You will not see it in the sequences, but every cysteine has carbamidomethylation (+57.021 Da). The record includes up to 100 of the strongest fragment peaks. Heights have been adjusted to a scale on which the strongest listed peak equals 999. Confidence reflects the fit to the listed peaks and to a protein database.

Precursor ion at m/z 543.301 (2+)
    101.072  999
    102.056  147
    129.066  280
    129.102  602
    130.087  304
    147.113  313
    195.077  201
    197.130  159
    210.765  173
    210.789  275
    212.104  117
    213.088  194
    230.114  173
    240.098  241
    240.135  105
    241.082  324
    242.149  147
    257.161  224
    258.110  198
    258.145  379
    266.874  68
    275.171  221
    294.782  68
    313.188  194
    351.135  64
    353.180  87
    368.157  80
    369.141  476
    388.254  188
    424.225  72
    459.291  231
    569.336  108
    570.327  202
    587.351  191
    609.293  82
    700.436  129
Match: QEQIQALQK (confidence 0.99)
Chemical formula: C46H80N14O16
Calculated mass: 1084.5877 Da
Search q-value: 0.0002
Source protein: Isocitrate lyase (iclB, Q0K9J7)
Organism: Cupriavidus necator
Order not fixed by the main ion series: Q1-E2
Annotation:
101.07,a(1)+
129.10,y(1)-H2O+
369.14,b(3)-NH3+
258.15,y(2)-NH3+
241.08,b(2)-NH3+
147.11,y(1)+
130.09,y(1)-NH3+
240.10,b(2)-H2O+
459.29,y(4)+
257.16,y(2)-H2O+
275.17,y(2)+
570.33,y(5)-NH3+
258.11,b(2)+
313.19,internal IQA
587.35,y(5)+
388.25,y(3)+
230.11,a(2)+
102.06,immonium E
242.15,internal QI
700.44,y(6)+
609.29,b(5)-H2O+
368.16,b(3)-H2O+

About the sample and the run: The biological material was derived from Cupriavidus necator H16. Conditions of this sample: strain: Re2058/pCB113 (derived from H16); material: promoter pull-down eluate from crude protein extract; medium: mineral salts medium with canola oil and urea; treatment: promoter DNA pull-down. Proteins were digested with trypsin. The mass spectrometer was Q Exactive HF. These are deconvoluted peaks, so an ion of higher charge, the precursor included, can appear at its 1+ m/z.